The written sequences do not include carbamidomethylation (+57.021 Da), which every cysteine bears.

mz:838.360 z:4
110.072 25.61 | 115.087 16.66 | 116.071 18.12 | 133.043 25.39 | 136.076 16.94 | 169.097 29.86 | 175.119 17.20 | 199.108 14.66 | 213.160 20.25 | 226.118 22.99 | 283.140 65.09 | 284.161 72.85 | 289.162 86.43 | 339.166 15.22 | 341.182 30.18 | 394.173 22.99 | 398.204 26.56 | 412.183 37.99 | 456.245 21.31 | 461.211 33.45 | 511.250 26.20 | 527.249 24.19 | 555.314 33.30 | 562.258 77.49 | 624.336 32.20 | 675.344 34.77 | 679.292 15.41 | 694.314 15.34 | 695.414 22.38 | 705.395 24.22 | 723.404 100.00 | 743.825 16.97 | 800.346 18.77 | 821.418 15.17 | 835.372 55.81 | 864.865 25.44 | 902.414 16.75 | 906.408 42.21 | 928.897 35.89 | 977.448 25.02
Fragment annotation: 175.12 (y1+ +R) | 289.16 (y2+ +N) | 461.21 (y4+ +GD) | 562.26 (y5+ +T) | 675.34 (y6+ +I) | 835.37 (y7+ +C) | 906.41 (y8+ +A) | 977.45 (y9+ +A) | 694.31 (b7+) | 902.41 (b9+ +AH) | 679.29 (b12++ +YYE) | 800.35 (b14++ +QN) | 864.87 (b15++ +E) | 928.90 (b16++ +Q) | 115.09 (a2+) | 199.11 (PT internal) | 226.12 (QP internal) | 110.07 (H immonium) | 133.04 (C(cam) immonium) | 136.08 (Y immonium)
Assignment: AAEAHVDAHYYEQNEQPTGTCAACITGDNR as its M+1 isotope (prob. 0.90)
Elemental formula: C137H205N43O52S2 | Calculated mass: 3348.4160 Da | Share of listed intensity explained: 49% | Bond coverage: 14 of 29 | Protein: Adenosine kinase (ADK, P55263) | Order not fixed by the main ion series: A1-D7, A8-H9, Y10-E12, Q13-N14, P17-C21, G27-D28

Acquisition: Source species: Homo sapiens. Conditions of this sample: material: peripheral blood mononuclear cells; treatment: untreated control; extract: cytoplasmic proteins; method: LC-MS/MS, Q Exactive. Protease used: trypsin. Precursor fragmentation: HCD.